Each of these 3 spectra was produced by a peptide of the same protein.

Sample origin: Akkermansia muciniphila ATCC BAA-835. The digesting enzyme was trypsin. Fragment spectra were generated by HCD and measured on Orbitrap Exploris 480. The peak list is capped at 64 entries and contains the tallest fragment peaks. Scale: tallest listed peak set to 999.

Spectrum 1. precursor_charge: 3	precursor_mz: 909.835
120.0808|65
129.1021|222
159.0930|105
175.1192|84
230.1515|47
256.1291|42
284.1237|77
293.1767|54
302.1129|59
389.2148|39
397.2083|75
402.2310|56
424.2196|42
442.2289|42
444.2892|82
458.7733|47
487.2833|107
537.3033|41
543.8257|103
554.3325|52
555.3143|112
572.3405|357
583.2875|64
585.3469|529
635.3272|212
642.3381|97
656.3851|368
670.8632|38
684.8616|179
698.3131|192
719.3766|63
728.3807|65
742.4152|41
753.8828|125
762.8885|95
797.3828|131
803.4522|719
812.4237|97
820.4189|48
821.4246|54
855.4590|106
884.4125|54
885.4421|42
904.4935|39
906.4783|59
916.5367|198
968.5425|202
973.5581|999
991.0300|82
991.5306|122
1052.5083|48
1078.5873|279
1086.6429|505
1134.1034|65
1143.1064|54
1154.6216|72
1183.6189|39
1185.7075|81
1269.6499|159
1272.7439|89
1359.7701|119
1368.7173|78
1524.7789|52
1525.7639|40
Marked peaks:
  175.1192 y1
  585.3469 y5
  293.1767 y5++
  656.3851 y6
  803.4522 y7
  402.2310 y7++
  916.5367 y8
  458.7733 y8++
  973.5581 y9
  487.2833 y9++
  1086.6429 y10
  543.8257 y10++
  1185.7075 y11
  1272.7439 y12
  1359.7701 y13
  1078.5873 y20++
  230.1515 b2
  572.3405 b5
  855.4590 b8
  968.5425 b9
  1154.6216 b10
  1269.6499 b11
  635.3272 b11++
  1368.7173 b12
  684.8616 b12++
  728.3807 b13++
  821.4246 b15++
  906.4783 b17++
  1134.1034 y21-NH3++
  554.3325 b5-H2O
  555.3143 b5-NH3
  719.3766 b13-H2O++
  1524.7789 b14-H2O
  1525.7639 b14-NH3
  762.8885 b14-H2O++
  812.4237 b15-H2O++
  284.1237 internal-PGE
  302.1129 internal-WD
  397.2083 internal-PGEI
  583.2875 internal-PGEIW
  698.3131 internal-PGEIWD
  120.0808 imm. F
  159.0930 imm. W
Candidate: KTTLQPGEIWDVSSVLGIFAPGQKR (near certain, 99%)

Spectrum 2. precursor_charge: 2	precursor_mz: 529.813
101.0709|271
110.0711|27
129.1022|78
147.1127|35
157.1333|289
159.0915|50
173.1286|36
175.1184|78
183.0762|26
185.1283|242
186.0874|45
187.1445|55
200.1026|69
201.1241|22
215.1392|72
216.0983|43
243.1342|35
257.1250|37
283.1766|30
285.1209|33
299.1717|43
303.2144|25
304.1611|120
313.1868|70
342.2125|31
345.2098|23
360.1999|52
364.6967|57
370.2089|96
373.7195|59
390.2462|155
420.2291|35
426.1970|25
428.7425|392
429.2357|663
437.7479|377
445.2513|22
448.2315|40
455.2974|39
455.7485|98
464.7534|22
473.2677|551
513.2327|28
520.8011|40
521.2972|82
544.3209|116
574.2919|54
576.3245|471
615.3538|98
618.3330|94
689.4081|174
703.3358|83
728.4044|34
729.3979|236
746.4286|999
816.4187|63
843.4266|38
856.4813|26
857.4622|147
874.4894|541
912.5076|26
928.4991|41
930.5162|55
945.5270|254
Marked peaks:
  147.1127 y1
  303.2144 y2
  390.2462 y3
  576.3245 y4
  689.4081 y5
  345.2098 y5++
  746.4286 y6
  373.7195 y6++
  874.4894 y7
  437.7479 y7++
  945.5270 y8
  473.2677 y8++
  185.1283 b2
  313.1868 b3
  370.2089 b4
  912.5076 b8
  129.1022 y1-H2O
  729.3979 y6-NH3
  856.4813 y7-H2O
  857.4622 y7-NH3
  428.7425 y7-H2O++
  429.2357 y7-NH3++
  928.4991 y8-NH3
  464.7534 y8-NH3++
  157.1333 a2
  342.2125 a4
  520.8011 parent-H2O++
  521.2972 parent-NH3++
  186.0874 internal-QG
  200.1026 internal-AQ
  257.1250 internal-AQG
  299.1717 internal-QGL
  101.0709 imm. Q
  159.0915 imm. W
Candidate: LAQGLWSRK (very likely, 90%)
Apparently also in the isolation window: AGSINAALAGGR, charge 2, m/z 529.29; its peaks: y1 175.1184, b3 216.0983, y4 360.1999, y6 544.3209, y7 615.3538

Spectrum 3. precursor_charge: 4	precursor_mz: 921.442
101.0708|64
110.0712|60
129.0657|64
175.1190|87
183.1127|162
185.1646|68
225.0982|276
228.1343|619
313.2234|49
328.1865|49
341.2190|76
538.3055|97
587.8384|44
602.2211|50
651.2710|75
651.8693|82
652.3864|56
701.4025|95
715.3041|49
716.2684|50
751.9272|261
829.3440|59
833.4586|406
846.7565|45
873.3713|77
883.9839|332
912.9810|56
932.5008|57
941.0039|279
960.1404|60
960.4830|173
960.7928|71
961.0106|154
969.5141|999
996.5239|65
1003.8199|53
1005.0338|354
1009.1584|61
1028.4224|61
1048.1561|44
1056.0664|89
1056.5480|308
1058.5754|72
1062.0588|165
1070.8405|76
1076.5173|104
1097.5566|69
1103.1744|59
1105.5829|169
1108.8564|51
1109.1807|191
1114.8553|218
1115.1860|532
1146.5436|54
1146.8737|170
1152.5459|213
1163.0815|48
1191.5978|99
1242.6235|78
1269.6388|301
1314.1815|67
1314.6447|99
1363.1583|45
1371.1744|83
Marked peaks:
  175.1190 y1
  538.3055 y9++
  587.8384 y10++
  651.8693 y11++
  701.4025 y12++
  751.9272 y13++
  833.4586 y14++
  883.9839 y15++
  941.0039 y16++
  969.5141 y17++
  1005.0338 y18++
  1062.0588 y19++
  1105.5829 y20++
  1163.0815 y21++
  1191.5978 y22++
  1371.1744 y26++
  960.1404 y27+++
  1009.1584 y28+++
  1076.5173 y30+++
  1114.8553 y31+++
  1152.5459 y32+++
  129.0657 b2
  228.1343 b3
  341.2190 b4
  873.3713 b18++
  1058.5754 y9-NH3
  932.5008 y16-NH3++
  961.0106 y17-NH3++
  996.5239 y18-NH3++
  829.3440 b17-NH3++
  101.0708 a2
  313.2234 a4
  328.1865 internal-VLD
  110.0712 imm. H
  960.4830 y27+++ isotope
  1115.1860 y31+++ isotope
Candidate: GAVLDSDFHNGSTGDSNAGNTYTVQVPSRGNYILR (near certain, 99%)

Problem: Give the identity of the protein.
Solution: Enterotoxin (Amuc_0216, B2UMB0).

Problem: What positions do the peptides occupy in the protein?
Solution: GAVLDSDFHNGSTGDSNAGNTYTVQVPSRGNYILR (296-330), LAQGLWSRK (368-376), KTTLQPGEIWDVSSVLGIFAPGQKR (376-400).

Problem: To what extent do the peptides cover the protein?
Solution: Together they cover 68 out of 845 residues (8%).